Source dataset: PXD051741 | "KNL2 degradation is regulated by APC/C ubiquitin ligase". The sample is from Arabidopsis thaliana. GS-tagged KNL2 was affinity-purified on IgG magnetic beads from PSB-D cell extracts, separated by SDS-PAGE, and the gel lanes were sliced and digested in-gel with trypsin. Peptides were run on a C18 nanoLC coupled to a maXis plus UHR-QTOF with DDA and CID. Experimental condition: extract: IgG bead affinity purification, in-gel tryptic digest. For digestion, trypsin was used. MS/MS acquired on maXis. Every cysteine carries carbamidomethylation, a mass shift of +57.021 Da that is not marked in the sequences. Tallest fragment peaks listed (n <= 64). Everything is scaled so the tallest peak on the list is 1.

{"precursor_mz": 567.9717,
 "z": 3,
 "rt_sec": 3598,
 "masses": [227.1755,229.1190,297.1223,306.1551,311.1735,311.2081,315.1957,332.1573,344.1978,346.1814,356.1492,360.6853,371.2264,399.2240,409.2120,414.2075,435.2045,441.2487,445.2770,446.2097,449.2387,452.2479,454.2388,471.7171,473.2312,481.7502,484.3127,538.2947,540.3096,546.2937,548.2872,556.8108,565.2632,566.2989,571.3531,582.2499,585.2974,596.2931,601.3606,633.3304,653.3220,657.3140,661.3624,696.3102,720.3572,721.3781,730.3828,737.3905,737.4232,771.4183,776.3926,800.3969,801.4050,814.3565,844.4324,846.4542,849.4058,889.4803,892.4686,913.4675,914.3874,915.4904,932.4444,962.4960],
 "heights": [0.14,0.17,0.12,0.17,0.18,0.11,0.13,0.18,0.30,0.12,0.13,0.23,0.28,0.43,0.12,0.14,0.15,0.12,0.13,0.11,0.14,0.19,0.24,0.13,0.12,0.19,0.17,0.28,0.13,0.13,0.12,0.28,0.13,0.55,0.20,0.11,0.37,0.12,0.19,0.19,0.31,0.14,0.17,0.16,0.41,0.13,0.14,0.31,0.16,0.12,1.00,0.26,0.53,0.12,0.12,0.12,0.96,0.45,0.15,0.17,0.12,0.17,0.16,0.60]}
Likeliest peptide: DLLDGLLLESSENKR
Confidence: 0.99
Chemical formula: C72H124N20O27; Error: -0.7 ppm; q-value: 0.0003; Observed mass: 1700.893 Da; Order not fixed by the main ion series: D1-L2, D4-L6, E12-R15
Annotation:
229.1190	b2
360.6853	y6^2
399.2240	internal LLDG
454.2388	y12^3
473.2312	y8-NH3^2
481.7502	y8^2
538.2947	y9^2
546.2937	y4
633.3304	y5
720.3572	y6
737.3905	y13^2
849.4058	y7
962.4960	y8